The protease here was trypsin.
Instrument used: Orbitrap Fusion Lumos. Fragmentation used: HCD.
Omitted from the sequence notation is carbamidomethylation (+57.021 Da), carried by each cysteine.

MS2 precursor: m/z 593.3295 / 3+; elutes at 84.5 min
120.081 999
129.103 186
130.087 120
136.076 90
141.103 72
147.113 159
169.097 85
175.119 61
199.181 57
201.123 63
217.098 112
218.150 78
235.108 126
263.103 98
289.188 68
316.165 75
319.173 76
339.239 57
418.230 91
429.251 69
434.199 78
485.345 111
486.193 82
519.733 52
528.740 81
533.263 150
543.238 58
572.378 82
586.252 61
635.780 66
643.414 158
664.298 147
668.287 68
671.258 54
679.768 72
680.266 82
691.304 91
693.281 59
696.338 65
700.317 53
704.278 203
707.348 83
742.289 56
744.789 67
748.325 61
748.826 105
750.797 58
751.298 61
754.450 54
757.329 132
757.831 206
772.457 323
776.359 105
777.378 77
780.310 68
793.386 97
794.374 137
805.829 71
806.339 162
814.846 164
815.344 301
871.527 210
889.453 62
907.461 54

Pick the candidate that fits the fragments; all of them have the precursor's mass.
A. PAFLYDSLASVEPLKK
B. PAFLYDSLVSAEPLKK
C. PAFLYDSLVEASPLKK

The answer is PAFLYDSLVEASPLKK, option C. The b and y ion matches total 9 for A, 10 for B and 12 for C.

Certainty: 0.99
Fragment assignments: y1 at 147.113, y4 at 485.345, y5 at 572.378, y6 at 643.414, y7 at 772.457, y8 at 871.527, b2 at 169.097, b3 at 316.165, b4 at 429.251, b6 at 707.348, b7 at 794.374, b8 at 907.461, y1-H2O at 129.103, y1-NH3 at 130.087, y7-H2O at 754.450, b7-H2O at 776.359, b8-H2O at 889.453, a2 at 141.103, int(SL) at 201.123, int(PLK) at 339.239, imm. F at 120.081, imm. Y at 136.076